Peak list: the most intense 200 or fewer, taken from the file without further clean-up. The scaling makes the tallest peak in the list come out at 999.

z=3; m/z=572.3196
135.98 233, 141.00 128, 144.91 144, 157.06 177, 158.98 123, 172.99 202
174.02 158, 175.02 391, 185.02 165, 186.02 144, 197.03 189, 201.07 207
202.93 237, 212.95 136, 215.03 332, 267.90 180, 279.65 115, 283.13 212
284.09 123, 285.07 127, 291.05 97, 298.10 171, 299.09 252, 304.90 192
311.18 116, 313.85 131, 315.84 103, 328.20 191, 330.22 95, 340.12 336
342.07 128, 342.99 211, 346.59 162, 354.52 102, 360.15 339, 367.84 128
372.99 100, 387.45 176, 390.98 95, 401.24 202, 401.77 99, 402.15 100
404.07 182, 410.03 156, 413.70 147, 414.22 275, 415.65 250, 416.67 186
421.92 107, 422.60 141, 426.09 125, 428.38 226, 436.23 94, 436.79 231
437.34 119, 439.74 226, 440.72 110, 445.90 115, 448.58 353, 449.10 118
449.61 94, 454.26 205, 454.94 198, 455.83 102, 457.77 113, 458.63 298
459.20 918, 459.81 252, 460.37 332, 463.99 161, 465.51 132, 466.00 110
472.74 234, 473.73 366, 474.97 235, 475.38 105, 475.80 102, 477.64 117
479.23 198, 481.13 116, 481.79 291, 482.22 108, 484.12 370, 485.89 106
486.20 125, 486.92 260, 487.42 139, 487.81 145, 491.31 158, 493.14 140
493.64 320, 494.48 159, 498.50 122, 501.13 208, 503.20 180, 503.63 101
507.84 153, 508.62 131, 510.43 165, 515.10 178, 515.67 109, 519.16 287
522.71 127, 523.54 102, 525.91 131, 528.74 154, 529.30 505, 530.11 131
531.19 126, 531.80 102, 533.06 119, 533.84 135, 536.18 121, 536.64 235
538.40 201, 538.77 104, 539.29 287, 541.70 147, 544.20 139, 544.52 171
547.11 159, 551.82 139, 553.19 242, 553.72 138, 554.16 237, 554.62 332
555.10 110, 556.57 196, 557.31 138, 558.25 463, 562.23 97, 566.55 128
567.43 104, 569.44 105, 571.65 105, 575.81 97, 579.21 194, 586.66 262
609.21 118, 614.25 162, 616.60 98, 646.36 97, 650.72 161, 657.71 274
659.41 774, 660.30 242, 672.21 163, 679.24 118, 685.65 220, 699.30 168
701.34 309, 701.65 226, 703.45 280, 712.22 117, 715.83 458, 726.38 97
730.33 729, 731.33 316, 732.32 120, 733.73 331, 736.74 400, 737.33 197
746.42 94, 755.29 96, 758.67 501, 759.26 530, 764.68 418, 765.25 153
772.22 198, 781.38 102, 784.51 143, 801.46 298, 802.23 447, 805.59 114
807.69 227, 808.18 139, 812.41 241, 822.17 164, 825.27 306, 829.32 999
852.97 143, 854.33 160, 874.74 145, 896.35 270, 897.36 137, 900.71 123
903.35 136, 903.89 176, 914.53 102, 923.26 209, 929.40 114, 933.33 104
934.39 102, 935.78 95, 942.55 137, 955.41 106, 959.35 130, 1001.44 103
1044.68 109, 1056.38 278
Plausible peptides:
- ELDGKGATAAAATVVGKR	99%
Precursor error: -0.2 ppm
Share of listed intensity explained: 17%
Taxon: Cupriavidus necator
Order not shown by the fragments: E1-L2, D3-A7, G16-K17
Assigned peaks: y1+ = 175.02, a2+ = 215.03, y3+ = 360.15, y9++ = 436.79, b10++ = 457.77, y4+ = 459.20, b11++ = 493.64, y11++ = 522.71, y5+ = 558.25, b13++ = 579.21, y6+ = 659.41, y6+ isotope = 660.30, y7+ = 730.33, y7+ isotope = 731.33, y16++ = 736.74, b8+ = 772.22, y8+ = 801.46, b12+ = 1056.38

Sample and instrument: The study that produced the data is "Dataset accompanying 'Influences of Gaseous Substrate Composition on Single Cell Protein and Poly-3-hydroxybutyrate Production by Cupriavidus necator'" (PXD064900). The sample originates from Cupriavidus necator H16. Experimental condition: strain: H16 (ATCC 17699); material: cell pellet; medium: defined minimal medium DSM 55 modified. The protease here was trypsin. The experiment used Orbitrap Fusion Lumos as its mass spectrometer. Low-resolution MS/MS; allow 0.5 m/z on fragment masses.